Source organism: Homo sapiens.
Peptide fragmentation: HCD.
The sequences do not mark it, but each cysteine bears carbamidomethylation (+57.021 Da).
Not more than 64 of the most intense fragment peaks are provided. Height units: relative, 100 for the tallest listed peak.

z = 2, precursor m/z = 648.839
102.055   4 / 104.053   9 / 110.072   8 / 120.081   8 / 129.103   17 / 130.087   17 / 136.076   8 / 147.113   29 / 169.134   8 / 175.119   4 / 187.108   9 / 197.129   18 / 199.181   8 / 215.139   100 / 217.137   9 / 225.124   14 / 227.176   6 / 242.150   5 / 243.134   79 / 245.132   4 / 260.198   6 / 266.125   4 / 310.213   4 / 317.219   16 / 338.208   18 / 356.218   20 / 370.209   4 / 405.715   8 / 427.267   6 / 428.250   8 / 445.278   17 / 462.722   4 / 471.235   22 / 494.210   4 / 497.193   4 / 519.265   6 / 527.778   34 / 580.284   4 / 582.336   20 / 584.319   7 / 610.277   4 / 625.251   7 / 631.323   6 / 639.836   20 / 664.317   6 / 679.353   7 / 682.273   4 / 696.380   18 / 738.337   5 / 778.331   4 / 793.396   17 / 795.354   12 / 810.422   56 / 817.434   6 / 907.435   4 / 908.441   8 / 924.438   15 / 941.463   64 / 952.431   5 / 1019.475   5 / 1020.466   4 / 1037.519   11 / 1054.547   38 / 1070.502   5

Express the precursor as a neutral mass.
Using (m/z − 1.00728) × 2, the mass is 1295.663 Da.

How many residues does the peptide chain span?
A total of 11 residues.

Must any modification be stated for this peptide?
Modifications to report: none.

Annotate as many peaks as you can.
102.06 is a1; 104.05 is immonium M; 110.07 is immonium H; 129.10 is y1-18; 130.09 is y1-17; 147.11 is y1; 199.18 is internal LL-28; 215.14 is a2; 217.14 is internal LM-28; 225.12 is b2-18; 227.18 is internal LL; 243.13 is b2; 245.13 is internal LM; 260.20 is y2; 266.13 is internal HQ; 317.22 is y3; 338.21 is b3-18; 356.22 is b3; 405.72 is y7^2; 427.27 is y4-18; 428.25 is y4-17; 445.28 is y4; 462.72 is y8-17^2; 471.24 is y8^2; 494.21 is internal NNHQ; 497.19 is internal MNNH; 519.27 is y9-17^2; 527.78 is y9^2; 582.34 is y5; 584.32 is y10^2; 639.84 is prec-18^2; 679.35 is y6-17; 696.38 is y6; 793.40 is y7-17; 810.42 is y7; 924.44 is y8-17; 941.46 is y8; 1019.48 is b9-18; 1020.47 is b9-17; 1037.52 is y9-17; 1054.55 is y9

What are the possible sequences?
ELLMNNHQGIK
Confidence in the match: high, 99%

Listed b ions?
b2 and b3.